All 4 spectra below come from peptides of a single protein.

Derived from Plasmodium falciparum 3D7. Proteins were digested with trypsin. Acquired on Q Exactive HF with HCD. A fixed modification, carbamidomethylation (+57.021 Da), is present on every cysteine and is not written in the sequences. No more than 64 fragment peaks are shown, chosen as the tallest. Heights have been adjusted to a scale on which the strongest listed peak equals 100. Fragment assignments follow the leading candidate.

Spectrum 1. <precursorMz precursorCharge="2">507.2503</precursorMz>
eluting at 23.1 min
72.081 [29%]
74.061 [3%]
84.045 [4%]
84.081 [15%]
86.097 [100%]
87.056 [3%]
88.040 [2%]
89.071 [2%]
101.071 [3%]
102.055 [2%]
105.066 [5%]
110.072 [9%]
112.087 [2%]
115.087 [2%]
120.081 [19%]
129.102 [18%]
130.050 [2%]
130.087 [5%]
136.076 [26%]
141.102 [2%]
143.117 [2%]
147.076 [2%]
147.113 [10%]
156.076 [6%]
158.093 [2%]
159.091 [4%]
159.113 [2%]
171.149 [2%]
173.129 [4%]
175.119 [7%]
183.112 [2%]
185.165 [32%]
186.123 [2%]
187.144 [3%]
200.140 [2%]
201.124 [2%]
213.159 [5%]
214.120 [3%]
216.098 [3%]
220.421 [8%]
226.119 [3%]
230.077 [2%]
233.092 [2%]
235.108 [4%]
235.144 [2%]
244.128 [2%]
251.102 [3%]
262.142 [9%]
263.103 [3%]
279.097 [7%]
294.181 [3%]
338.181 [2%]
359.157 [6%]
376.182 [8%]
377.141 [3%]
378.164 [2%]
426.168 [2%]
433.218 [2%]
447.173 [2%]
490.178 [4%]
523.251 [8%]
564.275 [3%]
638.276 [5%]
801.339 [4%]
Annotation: 147.11: y1+ +K; 262.14: y2+ +D; 376.18: y3+ +N; 523.25: y4+ +F; 638.28: y5+ +D; 801.34: y6+ +Y; 213.16: b2+ +IV; 129.10: y1-H2O+; 130.09: y1-NH3+; 244.13: y2-H2O+; 359.16: y3-NH3+; 185.17: a2+; 230.08: internal ND; 235.11: internal DF-CO; 251.10: internal YD-CO; 263.10: internal DF; 279.10: internal YD; 378.16: internal VYD; 426.17: internal YDF; 72.08: imm. V; 84.08: imm. K-NH3; 86.10: imm. L/I; 87.06: imm. N; 88.04: imm. D; 120.08: imm. F; 136.08: imm. Y
Peptide call: IVYDFNDK, 0.99

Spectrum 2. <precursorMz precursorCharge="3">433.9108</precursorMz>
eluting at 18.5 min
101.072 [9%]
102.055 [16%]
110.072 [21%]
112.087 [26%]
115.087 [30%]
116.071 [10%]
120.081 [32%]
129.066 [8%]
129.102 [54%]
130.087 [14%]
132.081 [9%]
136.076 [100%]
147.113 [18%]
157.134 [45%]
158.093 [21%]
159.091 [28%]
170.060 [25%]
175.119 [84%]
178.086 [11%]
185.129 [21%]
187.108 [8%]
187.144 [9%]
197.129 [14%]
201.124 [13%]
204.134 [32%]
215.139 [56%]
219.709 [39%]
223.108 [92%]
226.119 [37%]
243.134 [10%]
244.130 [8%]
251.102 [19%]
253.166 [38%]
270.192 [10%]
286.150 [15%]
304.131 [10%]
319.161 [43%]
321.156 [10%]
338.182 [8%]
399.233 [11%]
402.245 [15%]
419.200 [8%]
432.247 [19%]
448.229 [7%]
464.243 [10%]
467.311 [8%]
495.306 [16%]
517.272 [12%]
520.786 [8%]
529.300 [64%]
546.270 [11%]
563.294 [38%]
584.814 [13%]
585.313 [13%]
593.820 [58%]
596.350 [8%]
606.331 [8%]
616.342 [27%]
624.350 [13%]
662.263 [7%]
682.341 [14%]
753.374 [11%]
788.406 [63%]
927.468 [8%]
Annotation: 175.12: y1+ +R; 338.18: y2+ +Y; 563.29: y4+ +PQ; 788.41: y6+ +PQ; 529.30: y8++ +IR; 593.82: y9++ +E; 243.13: b2+ +IE; 158.09: y1-NH3+; 321.16: y2-NH3+; 448.23: y3-H2O+; 546.27: y4-NH3+; 464.24: y7-NH3++; 520.79: y8-NH3++; 584.81: y9-H2O++; 215.14: a2+; 399.23: internal EIR; 495.31: internal IRPQ; 101.07: imm. Q; 102.06: imm. E; 112.09: imm. R-NH3; 136.08: imm. Y; 585.31: y9-H2O++ M+1
Peptide call: IEIRPQPQYR, 0.99

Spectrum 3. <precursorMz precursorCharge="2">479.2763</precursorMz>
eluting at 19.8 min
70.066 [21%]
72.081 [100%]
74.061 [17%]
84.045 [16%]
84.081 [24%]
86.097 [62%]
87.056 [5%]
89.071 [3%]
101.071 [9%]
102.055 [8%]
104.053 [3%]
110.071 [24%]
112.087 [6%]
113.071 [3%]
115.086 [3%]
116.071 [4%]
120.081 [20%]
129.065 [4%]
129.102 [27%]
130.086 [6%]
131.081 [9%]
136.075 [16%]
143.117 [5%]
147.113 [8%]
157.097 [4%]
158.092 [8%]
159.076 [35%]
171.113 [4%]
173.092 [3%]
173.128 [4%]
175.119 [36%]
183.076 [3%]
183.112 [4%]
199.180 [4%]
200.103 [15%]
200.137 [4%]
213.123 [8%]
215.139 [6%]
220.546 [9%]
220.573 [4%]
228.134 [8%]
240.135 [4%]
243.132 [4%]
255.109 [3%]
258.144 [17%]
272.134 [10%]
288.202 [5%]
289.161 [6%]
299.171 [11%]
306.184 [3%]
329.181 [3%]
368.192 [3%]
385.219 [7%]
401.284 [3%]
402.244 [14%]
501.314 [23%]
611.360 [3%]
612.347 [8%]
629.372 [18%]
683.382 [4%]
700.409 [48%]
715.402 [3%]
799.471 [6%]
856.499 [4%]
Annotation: 175.12: y1+ +R; 289.16: y2+ +N; 402.24: y3+ +L; 501.31: y4+ +V; 629.37: y5+ +Q; 700.41: y6+ +A; 799.47: y7+ +V; 856.50: y8+ +G; 159.08: b2+ +TG; 258.14: b3+ +V; 329.18: b4+ +A; 158.09: y1-NH3+; 272.13: y2-NH3+; 385.22: y3-NH3+; 612.35: y5-NH3+; 683.38: y6-NH3+; 240.14: b3-H2O+; 74.06: a1+; 131.08: a2+; 129.10: internal GV-CO; 143.12: internal VA-CO; 157.10: internal GV; 171.11: internal VA; 200.10: internal AQ; 200.14: internal QV-CO; 228.13: internal QV; 299.17: internal VAQ; 72.08: imm. V; 84.05: imm. Q-NH3; 86.10: imm. L/I; 87.06: imm. N; 101.07: imm. Q; 112.09: imm. R-NH3
Peptide call: TGVAQVLNR, 0.99

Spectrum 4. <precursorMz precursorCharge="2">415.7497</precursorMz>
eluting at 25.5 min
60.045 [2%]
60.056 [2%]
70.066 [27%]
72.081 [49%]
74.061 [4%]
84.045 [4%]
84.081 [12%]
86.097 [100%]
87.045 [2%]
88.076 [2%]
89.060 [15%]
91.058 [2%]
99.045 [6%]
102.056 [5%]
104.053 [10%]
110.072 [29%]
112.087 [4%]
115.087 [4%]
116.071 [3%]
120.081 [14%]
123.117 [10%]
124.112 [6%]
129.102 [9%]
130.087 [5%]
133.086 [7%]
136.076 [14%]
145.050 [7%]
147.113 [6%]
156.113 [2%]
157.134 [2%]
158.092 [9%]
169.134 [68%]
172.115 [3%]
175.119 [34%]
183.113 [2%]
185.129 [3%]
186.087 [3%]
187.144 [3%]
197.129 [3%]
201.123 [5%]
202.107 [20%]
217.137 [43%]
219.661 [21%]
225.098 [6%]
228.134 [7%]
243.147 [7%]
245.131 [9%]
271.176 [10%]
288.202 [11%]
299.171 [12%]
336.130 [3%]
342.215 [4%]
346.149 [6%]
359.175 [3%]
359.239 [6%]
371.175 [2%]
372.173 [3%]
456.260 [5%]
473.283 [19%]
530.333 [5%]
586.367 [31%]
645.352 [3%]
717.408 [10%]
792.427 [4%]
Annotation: 175.12: y1+ +R; 288.20: y2+ +L; 359.24: y3+ +A; 473.28: y4+ +N; 586.37: y5+ +I; 717.41: y6+ +M; 245.13: b2+ +LM; 158.09: y1-NH3+; 271.18: y2-NH3+; 342.22: y3-NH3+; 456.26: y4-NH3+; 217.14: a2+; 157.13: internal AL-CO; 185.13: internal AL; 186.09: internal NA; 228.13: internal IN; 299.17: internal INA; 359.18: internal MIN; 86.10: imm. L/I; 104.05: imm. M; 112.09: imm. R-NH3
Peptide call: LMINALR, 0.99

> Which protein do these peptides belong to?
DNA-directed RNA polymerase subunit beta (PF3D7_0215700, O96236).

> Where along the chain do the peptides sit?
IEIRPQPQYR (75-84), IVYDFNDK (306-313), LMINALR (314-320), TGVAQVLNR (483-491).

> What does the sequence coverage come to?
Coverage = 34/1340 residues = 3%.